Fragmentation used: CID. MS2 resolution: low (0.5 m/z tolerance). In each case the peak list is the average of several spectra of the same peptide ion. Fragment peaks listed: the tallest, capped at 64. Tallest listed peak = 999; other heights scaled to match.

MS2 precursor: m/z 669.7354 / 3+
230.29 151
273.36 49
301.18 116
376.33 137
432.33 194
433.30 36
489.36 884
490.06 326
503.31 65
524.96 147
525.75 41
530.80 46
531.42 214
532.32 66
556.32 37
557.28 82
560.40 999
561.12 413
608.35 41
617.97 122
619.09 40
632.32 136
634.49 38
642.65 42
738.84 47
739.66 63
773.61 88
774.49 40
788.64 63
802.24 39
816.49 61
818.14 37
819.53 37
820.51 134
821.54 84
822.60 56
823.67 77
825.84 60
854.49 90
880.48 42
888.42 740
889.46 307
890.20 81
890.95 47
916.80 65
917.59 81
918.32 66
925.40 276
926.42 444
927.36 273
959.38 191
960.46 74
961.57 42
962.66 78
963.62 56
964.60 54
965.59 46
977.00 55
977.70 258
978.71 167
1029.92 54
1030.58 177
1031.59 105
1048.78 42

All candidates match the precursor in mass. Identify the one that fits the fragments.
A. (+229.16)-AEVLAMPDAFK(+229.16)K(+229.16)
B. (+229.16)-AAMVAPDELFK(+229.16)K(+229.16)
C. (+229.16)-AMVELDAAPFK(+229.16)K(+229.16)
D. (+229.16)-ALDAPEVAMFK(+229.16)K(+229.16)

C fits best. Count of matched b and y ions: 7 for A, 8 for B, 19 for C and 7 for D.

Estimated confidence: very strong
Fragment ions: 273.36 (a1), 301.18 (b1), 376.33 (y1), 432.33 (b2), 433.30 (b2 13C), 489.36 (y4++), 503.31 (a3), 524.96 (y5++), 531.42 (b3), 532.32 (b3 13C), 560.40 (y6++), 617.97 (y7++), 632.32 (a4), 773.61 (b5), 774.49 (b5 13C), 788.64 (y10++), 816.49 (b11++), 854.49 (y11++), 888.42 (b6), 889.46 (b6 13C), 959.38 (b7), 960.46 (b7 13C), 977.70 (y4), 978.71 (y4 13C), 1030.58 (b8), 1031.59 (b8 13C), 1048.78 (y5)